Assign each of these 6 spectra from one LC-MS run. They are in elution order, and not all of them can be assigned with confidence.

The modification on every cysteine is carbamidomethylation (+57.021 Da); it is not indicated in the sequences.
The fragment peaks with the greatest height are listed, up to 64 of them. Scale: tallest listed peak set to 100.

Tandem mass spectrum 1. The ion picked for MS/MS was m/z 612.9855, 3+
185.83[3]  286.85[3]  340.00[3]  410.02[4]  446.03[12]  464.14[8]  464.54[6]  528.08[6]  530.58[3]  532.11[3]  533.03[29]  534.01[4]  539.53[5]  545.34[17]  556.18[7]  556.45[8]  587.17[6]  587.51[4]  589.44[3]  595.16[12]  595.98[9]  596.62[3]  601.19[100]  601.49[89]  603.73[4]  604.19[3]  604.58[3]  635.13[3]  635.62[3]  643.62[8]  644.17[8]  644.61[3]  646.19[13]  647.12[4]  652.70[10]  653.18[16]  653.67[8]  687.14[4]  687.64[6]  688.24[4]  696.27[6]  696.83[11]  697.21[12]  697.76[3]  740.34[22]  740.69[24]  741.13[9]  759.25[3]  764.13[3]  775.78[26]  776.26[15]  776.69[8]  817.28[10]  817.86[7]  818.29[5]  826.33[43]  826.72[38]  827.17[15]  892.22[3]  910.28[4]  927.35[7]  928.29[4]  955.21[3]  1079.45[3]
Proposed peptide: GQTASSSYKPAILSN[Deamidated]GVR
How sure: 95%
Other possibilities: none close
PTMs: deamidation on N15
Calculated mass: 1835.9377 Da
Share of listed intensity explained: 35%
Measured neutral mass: 1835.935 Da
Residues the ladder does not order: G1-Q2, S7-Y8, P10-A11, N15-R18
What each peak is:
185.83[3][b2+]  286.85[3][b3+]  340.00[3][b4-H2O+]  410.02[4][?]  446.03[12][y4+]  464.14[8][y9++]  464.54[6][?]  528.08[6][y10++]  530.58[3][?]  532.11[3][b6+]  533.03[29][y5+]  534.01[4][y5+ isotope]  539.53[5][b11++]  545.34[17][?]  556.18[7][?]  556.45[8][?]  587.17[6][?]  587.51[4][?]  589.44[3][?]  595.16[12][?]  595.98[9][?]  596.62[3][?]  601.19[100][?]  601.49[89][?]  603.73[4][?]  604.19[3][?]  604.58[3][?]  635.13[3][?]  635.62[3][?]  643.62[8][b13-H2O++]  644.17[8][?]  644.61[3][?]  646.19[13][y6+]  647.12[4][y6+ isotope]  652.70[10][b13++]  653.18[16][?]  653.67[8][?]  687.14[4][?]  687.64[6][?]  688.24[4][?]  696.27[6][b14++]  696.83[11][?]  697.21[12][y13++]  697.76[3][?]  740.34[22][?]  740.69[24][y14++]  741.13[9][?]  759.25[3][y7+]  764.13[3][b8-H2O+]  775.78[26][y15++]  776.26[15][?]  776.69[8][?]  817.28[10][y16-H2O++]  817.86[7][?]  818.29[5][?]  826.33[43][y16++]  826.72[38][?]  827.17[15][?]  892.22[3][b9-H2O+]  910.28[4][b9+]  927.35[7][y9+]  928.29[4][y9+ isotope]  955.21[3][?]  1079.45[3][?]

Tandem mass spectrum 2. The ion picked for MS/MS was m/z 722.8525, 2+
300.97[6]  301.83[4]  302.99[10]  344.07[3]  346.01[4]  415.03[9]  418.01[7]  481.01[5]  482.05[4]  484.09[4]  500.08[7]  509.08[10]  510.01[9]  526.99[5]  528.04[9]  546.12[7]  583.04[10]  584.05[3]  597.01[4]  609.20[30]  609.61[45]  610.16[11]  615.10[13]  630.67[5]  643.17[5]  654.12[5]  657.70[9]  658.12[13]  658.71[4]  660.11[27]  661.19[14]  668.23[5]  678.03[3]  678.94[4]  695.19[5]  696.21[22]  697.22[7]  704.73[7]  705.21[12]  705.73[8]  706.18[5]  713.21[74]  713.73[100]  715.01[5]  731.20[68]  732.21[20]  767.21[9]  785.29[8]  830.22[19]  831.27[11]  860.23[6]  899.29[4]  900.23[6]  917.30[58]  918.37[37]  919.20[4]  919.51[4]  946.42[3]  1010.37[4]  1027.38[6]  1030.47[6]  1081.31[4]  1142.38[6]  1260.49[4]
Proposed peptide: ALDN[Deamidated]LSVANQDQR
How sure: 95%
Other possibilities: none close
PTMs: deamidation on N4
Calculated mass: 1443.6954 Da
Share of listed intensity explained: 59%
Measured neutral mass: 1443.690 Da
Residues the ladder does not order: A1-L2, D3-N4, Q12-R13
What each peak is:
300.97[6][?]  301.83[4][?]  302.99[10][y2+]  344.07[3][?]  346.01[4][?]  415.03[9][b4+]  418.01[7][y3+]  481.01[5][?]  482.05[4][?]  484.09[4][?]  500.08[7][a5+]  509.08[10][?]  510.01[9][?]  526.99[5][?]  528.04[9][b5+ or y4-H2O+]  546.12[7][y4+]  583.04[10][?]  584.05[3][?]  597.01[4][?]  609.20[30][?]  609.61[45][?]  610.16[11][?]  615.10[13][b6+]  630.67[5][y11++]  643.17[5][y5-NH3+]  654.12[5][?]  657.70[9][?]  658.12[13][?]  658.71[4][?]  660.11[27][y5+]  661.19[14][y5+ isotope]  668.23[5][?]  678.03[3][?]  678.94[4][?]  695.19[5][?]  696.21[22][b7-H2O+]  697.22[7][?]  704.73[7][?]  705.21[12][?]  705.73[8][?]  706.18[5][?]  713.21[74][?]  713.73[100][prec-H2O++]  715.01[5][?]  731.20[68][y6+]  732.21[20][y6+ isotope]  767.21[9][b8-H2O+]  785.29[8][b8+]  830.22[19][y7+]  831.27[11][y7+ isotope]  860.23[6][?]  899.29[4][?]  900.23[6][y8-NH3+]  917.30[58][y8+]  918.37[37][y8+ isotope]  919.20[4][?]  919.51[4][?]  946.42[3][?]  1010.37[4][b10-NH3+]  1027.38[6][b10+]  1030.47[6][y9+]  1081.31[4][?]  1142.38[6][b11+]  1260.49[4][y11+]

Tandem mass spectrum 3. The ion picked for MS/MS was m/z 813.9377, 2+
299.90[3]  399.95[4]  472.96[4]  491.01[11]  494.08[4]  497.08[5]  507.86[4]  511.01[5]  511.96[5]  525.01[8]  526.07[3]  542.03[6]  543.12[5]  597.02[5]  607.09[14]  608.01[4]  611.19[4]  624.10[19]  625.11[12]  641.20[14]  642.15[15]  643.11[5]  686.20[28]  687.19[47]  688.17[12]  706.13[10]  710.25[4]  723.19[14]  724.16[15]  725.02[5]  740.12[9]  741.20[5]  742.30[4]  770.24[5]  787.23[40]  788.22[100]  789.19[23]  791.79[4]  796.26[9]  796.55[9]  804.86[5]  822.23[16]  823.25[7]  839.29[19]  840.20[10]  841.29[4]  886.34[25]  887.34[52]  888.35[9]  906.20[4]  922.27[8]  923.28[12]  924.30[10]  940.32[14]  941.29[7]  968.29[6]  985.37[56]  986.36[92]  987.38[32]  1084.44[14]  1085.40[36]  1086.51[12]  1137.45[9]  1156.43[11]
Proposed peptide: LENNAVVVTPVN[Deamidated]QTK
How sure: 50%
Other possibilities: LEN[Deamidated]NAVVVTPVNQTK, 15%; LENNAVVVTPVNQ[Deamidated]TK, 15%; LENN[Deamidated]AVVVTPVNQTK, 10%
These differ only in where the modification sits.
Measured neutral mass: 1625.861 Da
What each peak is (top candidate):
299.90[3][?]  399.95[4][?]  472.96[4][?]  491.01[11][y4+]  494.08[4][?]  497.08[5][?]  507.86[4][?]  511.01[5][?]  511.96[5][?]  525.01[8][b5-NH3+]  526.07[3][b5-NH3+ isotope]  542.03[6][b5+]  543.12[5][?]  597.02[5][?]  607.09[14][?]  608.01[4][?]  611.19[4][?]  624.10[19][b6-NH3+]  625.11[12][?]  641.20[14][b6+]  642.15[15][?]  643.11[5][?]  686.20[28][?]  687.19[47][y6+]  688.17[12][y6+ isotope]  706.13[10][?]  710.25[4][?]  723.19[14][b7-NH3+]  724.16[15][?]  725.02[5][?]  740.12[9][b7+]  741.20[5][b7+ isotope]  742.30[4][?]  770.24[5][y7-H2O+]  787.23[40][?]  788.22[100][y7+]  789.19[23][y7+ isotope]  791.79[4][?]  796.26[9][?]  796.55[9][?]  804.86[5][prec-H2O++]  822.23[16][b8-NH3+]  823.25[7][b8-NH3+ isotope]  839.29[19][b8+]  840.20[10][b8+ isotope]  841.29[4][?]  886.34[25][?]  887.34[52][y8+]  888.35[9][y8+ isotope]  906.20[4][?]  922.27[8][b9-H2O+]  923.28[12][b9-NH3+]  924.30[10][?]  940.32[14][b9+]  941.29[7][b9+ isotope]  968.29[6][y9-H2O+]  985.37[56][?]  986.36[92][y9+]  987.38[32][y9+ isotope]  1084.44[14][?]  1085.40[36][y10+]  1086.51[12][y10+ isotope]  1137.45[9][?]  1156.43[11][y11+]

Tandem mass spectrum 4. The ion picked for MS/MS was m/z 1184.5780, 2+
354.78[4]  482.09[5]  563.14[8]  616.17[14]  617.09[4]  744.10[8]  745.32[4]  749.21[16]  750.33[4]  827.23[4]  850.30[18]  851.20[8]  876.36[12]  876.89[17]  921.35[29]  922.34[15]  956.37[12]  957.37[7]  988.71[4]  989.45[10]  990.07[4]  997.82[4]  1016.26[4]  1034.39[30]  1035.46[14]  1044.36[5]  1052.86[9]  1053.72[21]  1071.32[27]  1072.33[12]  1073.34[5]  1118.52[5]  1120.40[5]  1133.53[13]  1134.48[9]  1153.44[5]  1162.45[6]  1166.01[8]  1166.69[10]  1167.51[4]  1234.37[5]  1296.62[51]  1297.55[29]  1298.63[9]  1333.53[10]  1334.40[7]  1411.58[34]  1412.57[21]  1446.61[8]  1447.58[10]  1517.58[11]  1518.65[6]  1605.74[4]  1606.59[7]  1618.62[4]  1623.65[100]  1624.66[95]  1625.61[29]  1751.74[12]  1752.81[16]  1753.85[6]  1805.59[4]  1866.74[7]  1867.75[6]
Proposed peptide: MLQQDKPDDYVLATGETTSVR via the M+1 peak
How sure: 99%
Other possibilities: none close
PTMs: none
Calculated mass: 2366.1424 Da
Share of listed intensity explained: 79%
Measured neutral mass: 2367.141 Da (M+1 peak)
Residues the ladder does not order: L2-Q3, P7-D8, G15-E16, T17-R21
What each peak is:
354.78[4][?]  482.09[5][?]  563.14[8][y5+]  616.17[14][b5+]  617.09[4][b5+ isotope]  744.10[8][?]  745.32[4][?]  749.21[16][y7+]  750.33[4][y7+ isotope]  827.23[4][?]  850.30[18][y8+]  851.20[8][y8+ isotope]  876.36[12][?]  876.89[17][y16++]  921.35[29][y9+]  922.34[15][y9+ isotope]  956.37[12][b8+]  957.37[7][b8+ isotope]  988.71[4][?]  989.45[10][?]  990.07[4][?]  997.82[4][y18++]  1016.26[4][?]  1034.39[30][y10+]  1035.46[14][y10+ isotope]  1044.36[5][?]  1052.86[9][y19-H2O++]  1053.72[21][?]  1071.32[27][b9+]  1072.33[12][b9+ isotope]  1073.34[5][?]  1118.52[5][y20++]  1120.40[5][?]  1133.53[13][y11+]  1134.48[9][y11+ isotope]  1153.44[5][?]  1162.45[6][?]  1166.01[8][?]  1166.69[10][?]  1167.51[4][?]  1234.37[5][b10+]  1296.62[51][y12+]  1297.55[29][y12+ isotope]  1298.63[9][?]  1333.53[10][b11+]  1334.40[7][b11+ isotope]  1411.58[34][y13+]  1412.57[21][y13+ isotope]  1446.61[8][b12+]  1447.58[10][?]  1517.58[11][b13+]  1518.65[6][b13+ isotope]  1605.74[4][y15-H2O+]  1606.59[7][y15-NH3+]  1618.62[4][b14+]  1623.65[100][y15+]  1624.66[95][y15+ isotope]  1625.61[29][?]  1751.74[12][y16+]  1752.81[16][y16+ isotope]  1753.85[6][?]  1805.59[4][?]  1866.74[7][y17+]  1867.75[6][y17+ isotope]

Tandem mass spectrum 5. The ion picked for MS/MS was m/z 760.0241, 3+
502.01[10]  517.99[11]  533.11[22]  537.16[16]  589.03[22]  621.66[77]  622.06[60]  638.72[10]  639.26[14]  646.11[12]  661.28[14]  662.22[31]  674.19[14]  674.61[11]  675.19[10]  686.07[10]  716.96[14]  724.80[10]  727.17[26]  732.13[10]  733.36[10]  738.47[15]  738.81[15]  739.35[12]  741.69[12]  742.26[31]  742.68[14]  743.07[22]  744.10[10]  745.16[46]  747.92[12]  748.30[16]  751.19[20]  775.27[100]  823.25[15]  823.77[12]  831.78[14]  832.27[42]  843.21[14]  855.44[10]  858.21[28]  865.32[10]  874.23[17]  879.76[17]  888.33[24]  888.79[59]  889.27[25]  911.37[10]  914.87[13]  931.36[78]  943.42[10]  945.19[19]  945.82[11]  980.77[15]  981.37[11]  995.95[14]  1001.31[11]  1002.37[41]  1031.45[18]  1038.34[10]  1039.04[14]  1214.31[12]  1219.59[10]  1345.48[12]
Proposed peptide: DSDALLEWAEVHGNFYGTPR via the M+1 peak
How sure: 85%
Other possibilities: none close
PTMs: none
Calculated mass: 2276.0498 Da
Share of listed intensity explained: 16%
Measured neutral mass: 2277.050 Da (M+1 peak)
Residues the ladder does not order: D1-S2, E7-W8, E10-H12, G13-F15, Y16-R20
What each peak is:
502.01[10][?]  517.99[11][?]  533.11[22][?]  537.16[16][?]  589.03[22][?]  621.66[77][?]  622.06[60][?]  638.72[10][y11++]  639.26[14][?]  646.11[12][?]  661.28[14][?]  662.22[31][?]  674.19[14][?]  674.61[11][y12++]  675.19[10][?]  686.07[10][?]  716.96[14][?]  724.80[10][?]  727.17[26][?]  732.13[10][?]  733.36[10][?]  738.47[15][?]  738.81[15][?]  739.35[12][?]  741.69[12][?]  742.26[31][?]  742.68[14][?]  743.07[22][?]  744.10[10][?]  745.16[46][?]  747.92[12][?]  748.30[16][?]  751.19[20][?]  775.27[100][?]  823.25[15][?]  823.77[12][?]  831.78[14][?]  832.27[42][y14++]  843.21[14][b15++]  855.44[10][?]  858.21[28][?]  865.32[10][?]  874.23[17][?]  879.76[17][?]  888.33[24][?]  888.79[59][y15++]  889.27[25][?]  911.37[10][y8+]  914.87[13][?]  931.36[78][?]  943.42[10][?]  945.19[19][y16++]  945.82[11][?]  980.77[15][y17++]  981.37[11][?]  995.95[14][?]  1001.31[11][b9+]  1002.37[41][?]  1031.45[18][y9-NH3+]  1038.34[10][y18++]  1039.04[14][?]  1214.31[12][?]  1219.59[10][?]  1345.48[12][?]

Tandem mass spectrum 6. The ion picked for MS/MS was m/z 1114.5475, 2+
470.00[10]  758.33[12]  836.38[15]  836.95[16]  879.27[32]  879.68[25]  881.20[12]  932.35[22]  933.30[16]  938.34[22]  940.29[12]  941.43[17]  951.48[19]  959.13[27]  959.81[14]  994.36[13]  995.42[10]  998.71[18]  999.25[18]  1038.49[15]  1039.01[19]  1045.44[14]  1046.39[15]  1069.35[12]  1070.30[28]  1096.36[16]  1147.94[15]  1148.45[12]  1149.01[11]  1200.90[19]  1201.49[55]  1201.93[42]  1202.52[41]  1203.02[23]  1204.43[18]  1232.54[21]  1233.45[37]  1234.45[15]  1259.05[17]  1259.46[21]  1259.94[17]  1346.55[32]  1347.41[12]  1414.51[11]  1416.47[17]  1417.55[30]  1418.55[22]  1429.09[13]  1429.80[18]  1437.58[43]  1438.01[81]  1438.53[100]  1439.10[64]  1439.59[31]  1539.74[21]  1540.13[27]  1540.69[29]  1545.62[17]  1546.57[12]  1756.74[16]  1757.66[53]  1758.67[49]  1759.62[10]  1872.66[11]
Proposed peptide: no peptide assigned
Measured neutral mass: 2227.080 Da

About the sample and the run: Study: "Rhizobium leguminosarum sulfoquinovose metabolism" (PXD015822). Species sampled: Rhizobium cf. leguminosarum. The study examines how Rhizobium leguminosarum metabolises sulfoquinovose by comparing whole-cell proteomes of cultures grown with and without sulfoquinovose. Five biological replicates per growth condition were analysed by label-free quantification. Conditions of this sample: material: whole cell lysate; treatment: sulfoquinovose. Protein digestion was performed with trypsin. Run on LTQ Orbitrap Elite, fragmented with CID. Low-resolution MS/MS; allow 0.5 m/z on fragment masses.